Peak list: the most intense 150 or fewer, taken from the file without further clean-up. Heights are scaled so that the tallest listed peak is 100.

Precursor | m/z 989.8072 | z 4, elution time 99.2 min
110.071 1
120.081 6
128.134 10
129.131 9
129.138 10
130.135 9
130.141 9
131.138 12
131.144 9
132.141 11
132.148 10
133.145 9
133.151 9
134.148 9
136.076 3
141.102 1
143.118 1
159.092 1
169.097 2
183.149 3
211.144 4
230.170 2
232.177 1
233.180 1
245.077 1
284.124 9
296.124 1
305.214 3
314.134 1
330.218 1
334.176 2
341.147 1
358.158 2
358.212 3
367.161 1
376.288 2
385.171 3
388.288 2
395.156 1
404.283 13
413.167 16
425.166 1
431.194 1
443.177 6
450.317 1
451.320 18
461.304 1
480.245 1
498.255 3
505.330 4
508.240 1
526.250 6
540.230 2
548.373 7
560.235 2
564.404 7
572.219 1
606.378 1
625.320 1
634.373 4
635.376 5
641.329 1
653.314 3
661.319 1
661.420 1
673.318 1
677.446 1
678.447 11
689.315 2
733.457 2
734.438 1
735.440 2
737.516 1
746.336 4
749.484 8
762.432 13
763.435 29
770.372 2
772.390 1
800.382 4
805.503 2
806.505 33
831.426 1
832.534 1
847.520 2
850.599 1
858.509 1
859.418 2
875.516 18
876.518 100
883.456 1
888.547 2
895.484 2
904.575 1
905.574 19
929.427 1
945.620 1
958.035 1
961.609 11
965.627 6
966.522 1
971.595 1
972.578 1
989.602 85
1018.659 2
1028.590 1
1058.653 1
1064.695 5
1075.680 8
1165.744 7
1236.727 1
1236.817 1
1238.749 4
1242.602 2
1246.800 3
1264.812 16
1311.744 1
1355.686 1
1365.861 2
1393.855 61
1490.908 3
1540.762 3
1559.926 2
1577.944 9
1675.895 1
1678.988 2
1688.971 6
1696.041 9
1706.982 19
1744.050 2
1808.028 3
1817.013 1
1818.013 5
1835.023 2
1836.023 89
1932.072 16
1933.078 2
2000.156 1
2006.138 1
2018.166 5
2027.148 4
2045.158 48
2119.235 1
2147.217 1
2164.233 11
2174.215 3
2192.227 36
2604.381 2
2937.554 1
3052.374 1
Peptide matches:
1) [TMTpro]-K[TMTpro]LDVTVEPSEEPLFPADELYGIVGANLK[TMTpro], 99%
PTMs: a TMTpro tag on the N-terminus, a TMTpro tag on K1 and a TMTpro tag on K28 | Formula: C163[13C]21H294N34[15N]6O54 | Calculated monoisotopic mass: 3955.2016 Da | Explained intensity: 52% | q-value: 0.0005
Labelled peaks: 451.32 -> y1; 564.40 -> y2; 678.45 -> y3; 749.48 -> y4; 806.51 -> y5; 905.57 -> y6; 1018.66 -> y7; 1075.68 -> y8; 1238.75 -> y9; 737.52 -> b1; 850.60 -> b2; 965.63 -> b3; 1064.70 -> b4; 1165.74 -> b5; 1264.81 -> b6; 1393.86 -> b7; 1490.91 -> b8; 1577.94 -> b9; 1706.98 -> b10; 1836.02 -> b11; 661.42 -> y3-NH3; 888.55 -> y6-NH3; 1058.65 -> y8-NH3; 2006.14 -> y16-H2O; 1246.80 -> b6-H2O; 1559.93 -> b9-H2O; 1688.97 -> b10-H2O; 1818.01 -> b11-H2O; 958.04 -> b12-H2O++; 1236.82 -> a6; 1365.86 -> a7; 1678.99 -> a10; 1808.03 -> a11; 141.10 -> PA-CO internal; 169.10 -> PA internal; 183.15 -> PL-CO internal; 211.14 -> PL internal; 245.08 -> DE internal; 284.12 -> PAD internal; 296.12 -> EPS-H2O internal; 314.13 -> EPS internal; 334.18 -> LYG internal; 358.16 -> DEL internal; 358.21 -> PLF internal; 413.17 -> PADE internal; 431.19 -> FPAD internal; 443.18 -> EPSE internal; 526.25 -> PADEL internal; 540.23 -> PSEEP internal; 641.33 -> PLFPAD internal; 653.31 -> PSEEPL internal; 689.32 -> PADELY internal; 120.08 -> F immonium; 136.08 -> Y immonium; 305.21 -> whole tag; 128.13 -> tag reporter; 129.13 -> tag reporter; 129.14 -> tag reporter; 130.14 -> tag reporter; 130.14 -> tag reporter; 131.14 -> tag reporter; 131.14 -> tag reporter; 132.14 -> tag reporter; 132.15 -> tag reporter; 133.15 -> tag reporter; 133.15 -> tag reporter; 134.15 -> tag reporter

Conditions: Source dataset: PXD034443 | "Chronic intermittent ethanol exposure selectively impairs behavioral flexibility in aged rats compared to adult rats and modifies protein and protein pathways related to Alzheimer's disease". The biological source of the sample is Rattus norvegicus. Experimental condition: material: hippocampus; time: aged (70 weeks old at start); tmt mix: ethanol gavage and water gavage rats; fraction: 4. Enzymatic digestion was performed using trypsin. The spectra were recorded on Q Exactive HF.